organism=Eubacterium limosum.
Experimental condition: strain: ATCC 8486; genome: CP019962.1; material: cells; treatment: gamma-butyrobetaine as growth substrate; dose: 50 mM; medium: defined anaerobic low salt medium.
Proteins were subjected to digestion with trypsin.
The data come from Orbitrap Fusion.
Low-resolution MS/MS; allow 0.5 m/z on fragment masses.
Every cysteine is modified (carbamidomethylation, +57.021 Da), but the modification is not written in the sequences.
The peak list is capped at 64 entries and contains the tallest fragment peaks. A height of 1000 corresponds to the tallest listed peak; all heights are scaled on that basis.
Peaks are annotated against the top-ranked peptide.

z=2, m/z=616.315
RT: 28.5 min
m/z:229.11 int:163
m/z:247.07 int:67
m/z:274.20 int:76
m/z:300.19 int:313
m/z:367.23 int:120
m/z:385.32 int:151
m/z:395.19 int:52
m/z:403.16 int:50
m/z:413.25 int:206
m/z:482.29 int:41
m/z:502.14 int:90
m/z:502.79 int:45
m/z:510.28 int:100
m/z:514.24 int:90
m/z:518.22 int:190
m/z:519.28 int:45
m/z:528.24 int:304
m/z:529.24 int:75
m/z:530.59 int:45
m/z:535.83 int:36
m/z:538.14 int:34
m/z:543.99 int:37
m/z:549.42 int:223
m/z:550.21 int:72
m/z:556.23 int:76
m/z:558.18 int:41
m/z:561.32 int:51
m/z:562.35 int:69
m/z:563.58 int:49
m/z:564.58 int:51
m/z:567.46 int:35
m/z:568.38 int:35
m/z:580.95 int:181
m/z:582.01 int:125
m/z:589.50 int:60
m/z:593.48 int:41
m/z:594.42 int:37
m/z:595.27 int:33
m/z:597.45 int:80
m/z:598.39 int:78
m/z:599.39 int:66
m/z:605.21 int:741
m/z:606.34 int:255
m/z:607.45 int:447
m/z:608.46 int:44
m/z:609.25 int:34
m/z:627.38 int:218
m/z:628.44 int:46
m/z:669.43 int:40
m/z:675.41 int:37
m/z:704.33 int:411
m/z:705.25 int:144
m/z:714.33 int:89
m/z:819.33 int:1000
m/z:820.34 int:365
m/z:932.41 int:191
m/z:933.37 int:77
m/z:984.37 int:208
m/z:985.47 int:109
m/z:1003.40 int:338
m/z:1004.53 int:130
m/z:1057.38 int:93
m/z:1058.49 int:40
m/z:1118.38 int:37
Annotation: 274.20 (y2), 403.16 (y3), 518.22 (y4), 605.21 (y5), 704.33 (y6), 819.33 (y7), 932.41 (y8), 1003.40 (y9), 502.14 (y9^2), 229.11 (b2), 300.19 (b3), 413.25 (b4), 528.24 (b5), 627.38 (b6), 714.33 (b7), 1057.38 (b10), 395.19 (b4-18), 510.28 (b5-18), 385.32 (a4 or y3-18), 607.45 (precursor-18^2), 519.28 (y4 iso1), 529.24 (b5 iso1), 606.34 (y5 iso1), 628.44 (b6 iso1), 705.25 (y6 iso1), 820.34 (y7 iso1), 933.37 (y8 iso1), 1004.53 (y9 iso1), 1058.49 (b10 iso1)
Sequences that fit:
  LDALDVSDEVR 99%
Modifications: none; Elemental formula: C51H86N14O21; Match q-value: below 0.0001; Protein match: Lon protease (lon, A0AAC9QZ21); Organism: Eubacterium limosum; Measured neutral mass: 1230.615 Da; Order not shown by the fragments: L1-D2